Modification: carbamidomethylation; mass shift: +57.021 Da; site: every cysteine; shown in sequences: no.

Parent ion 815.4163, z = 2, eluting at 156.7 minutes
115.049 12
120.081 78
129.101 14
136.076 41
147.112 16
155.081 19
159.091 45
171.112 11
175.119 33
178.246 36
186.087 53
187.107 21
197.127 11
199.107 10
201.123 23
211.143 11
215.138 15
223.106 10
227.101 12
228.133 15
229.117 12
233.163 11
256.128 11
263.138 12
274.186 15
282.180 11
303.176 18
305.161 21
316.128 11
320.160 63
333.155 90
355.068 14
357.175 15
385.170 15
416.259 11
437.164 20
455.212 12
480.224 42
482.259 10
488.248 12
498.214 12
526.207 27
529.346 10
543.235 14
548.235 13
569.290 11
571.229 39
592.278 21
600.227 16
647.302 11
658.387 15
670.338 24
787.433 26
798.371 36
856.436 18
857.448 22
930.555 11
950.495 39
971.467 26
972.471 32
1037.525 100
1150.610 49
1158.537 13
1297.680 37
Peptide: [Carbamyl]-AAFFLSYEELLQR
Estimated confidence: 85%
Formula: C76H112N18O22
Explained intensity: 45%
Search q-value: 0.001
Organism: Homo sapiens
Order taken from the database: none
Fragment ions: y1 at 175.119, y2 at 303.176, y3 at 416.259, y4 at 529.346, y5 at 658.387, y6 at 787.433, y7 at 950.495, y8 at 1037.525, y9 at 1150.610, y10 at 1297.680, b1 at 115.049, b2 at 186.087, b3 at 333.155, b4 at 480.224, a3 at 305.161, LS internal at 201.123, imm. F at 120.081, imm. Y at 136.076

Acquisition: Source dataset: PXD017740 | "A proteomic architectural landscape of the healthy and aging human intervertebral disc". The sample was taken from Homo sapiens. Sample conditions: material: intervertebral disc; extract: 4M guanidine hydrochloride extract, tryptic peptides; fraction: high pH reversed-phase fraction 2. enzyme=trypsin. Instrument = Orbitrap Fusion Lumos; fragmentation = HCD.